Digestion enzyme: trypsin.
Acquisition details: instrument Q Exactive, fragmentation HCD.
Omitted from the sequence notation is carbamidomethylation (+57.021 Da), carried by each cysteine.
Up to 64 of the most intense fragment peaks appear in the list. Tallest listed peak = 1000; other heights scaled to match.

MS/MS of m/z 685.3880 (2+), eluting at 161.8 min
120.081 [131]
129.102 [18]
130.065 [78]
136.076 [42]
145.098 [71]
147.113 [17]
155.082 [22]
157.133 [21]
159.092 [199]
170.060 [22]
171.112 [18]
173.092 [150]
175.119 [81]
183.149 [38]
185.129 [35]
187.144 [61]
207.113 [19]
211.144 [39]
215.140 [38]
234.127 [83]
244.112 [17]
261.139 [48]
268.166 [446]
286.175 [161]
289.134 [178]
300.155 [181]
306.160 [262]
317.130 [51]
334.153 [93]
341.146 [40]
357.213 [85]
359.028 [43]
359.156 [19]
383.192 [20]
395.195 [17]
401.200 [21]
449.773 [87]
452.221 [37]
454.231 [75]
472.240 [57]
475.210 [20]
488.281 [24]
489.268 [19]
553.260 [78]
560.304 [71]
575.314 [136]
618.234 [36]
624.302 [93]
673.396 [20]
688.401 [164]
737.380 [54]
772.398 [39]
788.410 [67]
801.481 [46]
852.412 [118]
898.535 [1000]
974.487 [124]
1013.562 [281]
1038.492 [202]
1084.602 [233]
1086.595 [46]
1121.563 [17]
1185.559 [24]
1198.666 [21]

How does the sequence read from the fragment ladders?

A neutral mass of 1368.761 Da follows from the precursor at m/z 685.3880 with charge 2+.

y fragments, read from the C-terminus, starting with one water and one proton (19.018):
y1 175.119: +156.101 = R
y(n) 488.281: +313.162 = a gap of unknown composition
y(n) 575.314: +87.033 = S
y(n) 688.401: +113.087 = L/I
y(n) 801.481: +113.080 = L/I
y(n) 898.535: +97.054 = P
y(n) 1013.562: +115.027 = D
y(n) 1084.602: +71.040 = A
Taking the last y ion from MH+ leaves 285.17 = a mass that would fit V + W

b series from the N-terminal end, starting value H+ (1.007):
b2 173.092: +172.085 = a mass that would fit A + T
b3 286.175: +113.083 = L/I
b4 357.213: +71.038 = A
b5 472.240: +115.027 = D

From these steps alone: <172.085>LADPLLS<313.162>R. Read L as L or I.

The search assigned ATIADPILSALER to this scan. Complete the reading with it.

Gap 172.085 -> AT (172.085)
Gap 313.162 -> ALE (313.164)
Its calculated mass is 1368.761 Da, and the precursor gives 1368.761.

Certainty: very high
What each peak is: 145.098 a2, 155.082 b2-H2O, 157.133 int. IA-CO, 173.092 b2, 175.119 y1, 183.149 int. PI-CO, 185.129 int. IA, 187.144 int. TI-CO, 211.144 int. PI, 215.140 int. TI, 268.166 b3-H2O, 286.175 b3, 300.155 int. IAD, 357.213 b4, 401.200 int. TIAD, 449.773 y8²⁺, 454.231 b5-H2O, 472.240 b5, 488.281 y4, 575.314 y5, 688.401 y6, 801.481 y7, 898.535 y8, 1013.562 y9, 1084.602 y10
Probable second peptide in the scan: WFWDLATGTM(+15.99)K (2+), giving 147.113 y1, 334.153 b2, 395.195 y3, 452.221 y4, 624.302 y6, 852.412 y8, 1038.492 y9, 1185.559 y10